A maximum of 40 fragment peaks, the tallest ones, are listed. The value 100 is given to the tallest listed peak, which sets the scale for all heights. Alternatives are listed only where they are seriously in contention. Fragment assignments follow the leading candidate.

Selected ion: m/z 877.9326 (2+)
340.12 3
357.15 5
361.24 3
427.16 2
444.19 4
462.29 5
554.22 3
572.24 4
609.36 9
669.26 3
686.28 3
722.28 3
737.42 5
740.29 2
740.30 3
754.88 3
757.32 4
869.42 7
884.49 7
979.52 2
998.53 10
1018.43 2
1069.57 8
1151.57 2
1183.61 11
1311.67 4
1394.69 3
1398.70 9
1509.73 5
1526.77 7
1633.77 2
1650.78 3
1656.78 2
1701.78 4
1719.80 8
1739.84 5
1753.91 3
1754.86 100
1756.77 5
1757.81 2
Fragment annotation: 340.12 [b3-NH3], 357.15 [b3], 361.24 [y3], 427.16 [b4-NH3], 444.19 [b4], 462.29 [y4], 554.22 [b5-H2O], 572.24 [b5], 609.36 [y5], 669.26 [b6-NH3], 686.28 [b6], 737.42 [y6], 740.30 [b7-NH3], 754.88 [y13-H2O²⁺], 757.32 [b7], 869.42 [parent-NH3²⁺], 884.49 [y7], 998.53 [y8], 1018.43 [b9], 1069.57 [y9], 1183.61 [y10], 1311.67 [y11], 1398.70 [y12], 1509.73 [y13-NH3], 1526.77 [y13], 1754.86 [parent]
Candidates, best first:
  NNQSQNANFQFTTLK	99%
Modified residues: none; Elemental formula: C75H115N23O26; Intensity explained: 83%; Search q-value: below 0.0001; Precursor neutral mass: 1753.851 Da; Order taken from the database: T13-K15

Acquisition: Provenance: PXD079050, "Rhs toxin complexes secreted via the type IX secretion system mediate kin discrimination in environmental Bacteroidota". The sample derives from Chryseobacterium nematophagum. Enzymatic digestion was performed using trypsin. The mass spectrometer was timsTOF HT.